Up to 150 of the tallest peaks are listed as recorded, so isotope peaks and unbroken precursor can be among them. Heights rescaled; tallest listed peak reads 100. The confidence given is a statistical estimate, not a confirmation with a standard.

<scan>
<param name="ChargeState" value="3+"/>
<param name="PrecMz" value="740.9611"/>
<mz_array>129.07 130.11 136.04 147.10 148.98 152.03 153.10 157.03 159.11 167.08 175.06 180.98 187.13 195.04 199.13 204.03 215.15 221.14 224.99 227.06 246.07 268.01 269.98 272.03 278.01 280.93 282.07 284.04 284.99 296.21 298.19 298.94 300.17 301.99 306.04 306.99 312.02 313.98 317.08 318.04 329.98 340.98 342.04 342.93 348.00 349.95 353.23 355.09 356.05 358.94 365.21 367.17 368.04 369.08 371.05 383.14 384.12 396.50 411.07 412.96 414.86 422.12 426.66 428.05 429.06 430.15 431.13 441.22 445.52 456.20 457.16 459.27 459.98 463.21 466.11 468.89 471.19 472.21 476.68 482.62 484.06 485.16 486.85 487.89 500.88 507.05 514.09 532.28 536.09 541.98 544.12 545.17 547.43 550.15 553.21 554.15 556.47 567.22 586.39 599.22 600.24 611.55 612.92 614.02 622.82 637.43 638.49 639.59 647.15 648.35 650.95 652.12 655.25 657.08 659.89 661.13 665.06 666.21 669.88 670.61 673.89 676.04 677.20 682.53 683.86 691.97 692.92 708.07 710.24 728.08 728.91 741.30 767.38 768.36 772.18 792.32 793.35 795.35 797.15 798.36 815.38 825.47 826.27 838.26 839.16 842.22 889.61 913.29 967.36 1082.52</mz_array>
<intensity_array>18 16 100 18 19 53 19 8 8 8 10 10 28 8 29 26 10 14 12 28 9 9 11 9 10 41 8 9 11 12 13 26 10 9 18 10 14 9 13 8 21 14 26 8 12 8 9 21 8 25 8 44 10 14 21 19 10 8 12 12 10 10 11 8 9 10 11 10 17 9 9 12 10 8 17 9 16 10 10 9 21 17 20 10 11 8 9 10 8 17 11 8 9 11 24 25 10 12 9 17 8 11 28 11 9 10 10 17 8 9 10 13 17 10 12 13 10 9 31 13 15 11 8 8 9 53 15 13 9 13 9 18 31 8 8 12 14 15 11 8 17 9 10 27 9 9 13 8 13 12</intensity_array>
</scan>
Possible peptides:
1. ADS(+79.97)DLEDSPEDEADVSVYGK, probability 0.50
2. ADSDLEDS(+79.97)PEDEADVSVYGK, probability 0.45
The fragments leave the site open.
Protein: Kinesin-like protein KIF20A (Kif20a, P97329) | Residues: 540-559 | Protein's organism: Mus musculus | Measured neutral mass: 2219.861 Da
Peak assignments (first sequence): 136.04 -> Y immonium, 147.10 -> y1, 204.03 -> y2, 367.17 -> y3, 368.04 -> y3 iso1, 371.05 -> b4-H3PO4, 553.21 -> y5, 691.97 -> b12++, 767.38 -> y7, 768.36 -> y7 iso1, 913.29 -> b8, 967.36 -> y9, 1082.52 -> y10

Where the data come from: Source species: Mus musculus. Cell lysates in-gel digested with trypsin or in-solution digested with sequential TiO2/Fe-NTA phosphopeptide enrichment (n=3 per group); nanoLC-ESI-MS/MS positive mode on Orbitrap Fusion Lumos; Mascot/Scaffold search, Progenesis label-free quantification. Experimental condition: material: endothelial cells; extract: phosphopeptide enrichment, TiO2. Instrument | Orbitrap Fusion Lumos. Fragment m/z values are accurate only to about 0.5.